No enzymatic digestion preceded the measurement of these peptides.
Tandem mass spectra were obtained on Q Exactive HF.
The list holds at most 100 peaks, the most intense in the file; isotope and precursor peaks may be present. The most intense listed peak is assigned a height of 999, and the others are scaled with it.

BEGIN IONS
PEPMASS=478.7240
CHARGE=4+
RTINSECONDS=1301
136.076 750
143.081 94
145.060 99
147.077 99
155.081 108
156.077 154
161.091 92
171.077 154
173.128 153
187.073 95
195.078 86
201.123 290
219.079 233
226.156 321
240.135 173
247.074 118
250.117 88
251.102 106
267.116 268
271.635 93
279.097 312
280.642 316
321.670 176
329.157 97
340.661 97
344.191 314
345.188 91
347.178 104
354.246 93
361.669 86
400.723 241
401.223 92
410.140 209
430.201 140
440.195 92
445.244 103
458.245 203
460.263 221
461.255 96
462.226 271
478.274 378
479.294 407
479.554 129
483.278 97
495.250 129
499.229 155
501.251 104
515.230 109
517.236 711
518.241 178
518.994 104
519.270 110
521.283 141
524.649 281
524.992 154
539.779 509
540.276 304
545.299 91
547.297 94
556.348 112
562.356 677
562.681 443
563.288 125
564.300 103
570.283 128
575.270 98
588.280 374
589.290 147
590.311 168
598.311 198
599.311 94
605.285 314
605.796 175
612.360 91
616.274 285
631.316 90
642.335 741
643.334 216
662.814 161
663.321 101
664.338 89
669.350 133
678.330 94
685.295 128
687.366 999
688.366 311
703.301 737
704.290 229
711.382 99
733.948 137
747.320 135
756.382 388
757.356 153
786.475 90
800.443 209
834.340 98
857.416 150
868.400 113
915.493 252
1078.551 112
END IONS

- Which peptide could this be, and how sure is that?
  STRGDADMYDLPKKEDA (secure)

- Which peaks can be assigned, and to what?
    136.08 imm Y
  161.09 a2
  171.08 b2-18
  187.07 y2-18
  250.12 b5-18(2+)
  329.16 internal RGD
  344.19 y6(2+)
  345.19 b3
  400.72 y7(2+)
  401.22 y7(2+) iso1
  410.14 internal DMY
  430.20 internal TRGD
  458.25 y8(2+)
  462.23 y4
  499.23 b5-18
  517.24 b5
  518.24 b5 iso1
  539.78 y9(2+)
  540.28 y9(2+) iso1
  575.27 y15(3+)
  588.28 b6
  590.31 y5
  605.29 y10(2+)
  662.81 y11(2+)
  663.32 y11(2+) iso1
  669.35 y6-18
  685.30 b7-18
  687.37 y6
  688.37 y6 iso1
  703.30 b7
  747.32 y13-17(2+)
  800.44 y7
  834.34 b8
  915.49 y8
  1078.55 y9

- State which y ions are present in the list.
  y4, y5, y6, y7, y8, y9, y10, y11 and y15.

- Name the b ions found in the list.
  b3, b5, b6, b7 and b8.

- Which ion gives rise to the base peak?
  m/z 687.366, ion y6, the last 6 residues (PKKEDA), charge 1+.

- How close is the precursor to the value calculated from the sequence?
  By calculation the m/z is 478.7243, which means an error of -0.6 ppm.